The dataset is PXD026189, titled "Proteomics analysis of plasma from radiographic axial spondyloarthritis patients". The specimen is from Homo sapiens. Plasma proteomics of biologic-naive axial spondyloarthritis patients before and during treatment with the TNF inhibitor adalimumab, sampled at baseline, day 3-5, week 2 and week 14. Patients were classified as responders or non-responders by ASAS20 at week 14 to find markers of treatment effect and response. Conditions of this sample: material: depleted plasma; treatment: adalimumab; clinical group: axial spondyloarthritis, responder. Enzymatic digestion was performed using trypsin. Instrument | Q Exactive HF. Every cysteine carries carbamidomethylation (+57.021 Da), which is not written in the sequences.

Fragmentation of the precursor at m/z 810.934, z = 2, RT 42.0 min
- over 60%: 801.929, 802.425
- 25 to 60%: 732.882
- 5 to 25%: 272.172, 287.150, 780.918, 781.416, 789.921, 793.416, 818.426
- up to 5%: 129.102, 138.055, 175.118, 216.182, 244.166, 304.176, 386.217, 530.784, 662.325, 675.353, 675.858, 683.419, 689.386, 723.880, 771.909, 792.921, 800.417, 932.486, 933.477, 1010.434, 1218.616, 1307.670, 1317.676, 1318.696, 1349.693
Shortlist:
1) FRVVSVDENFRPR (prob. 0.99)
Share of listed intensity explained: 63% | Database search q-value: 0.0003 | Residues the ladder does not order: F1-R2, V4-D7, N9-R11
Interpreted peaks:
- y1, 175.118
- y2, 272.172
- b2-17, 287.150
- b2, 304.176
- b3-17, 386.217
- b11(2+), 675.353
- b11(2+) isotope, 675.858
- y5, 689.386
- b12(2+), 723.880
- y6-18, 800.417
- prec-18(2+), 801.929
- prec-17(2+), 802.425
- y6, 818.426
- b8, 932.486
- y10, 1218.616
- y11, 1317.676
- b11, 1349.693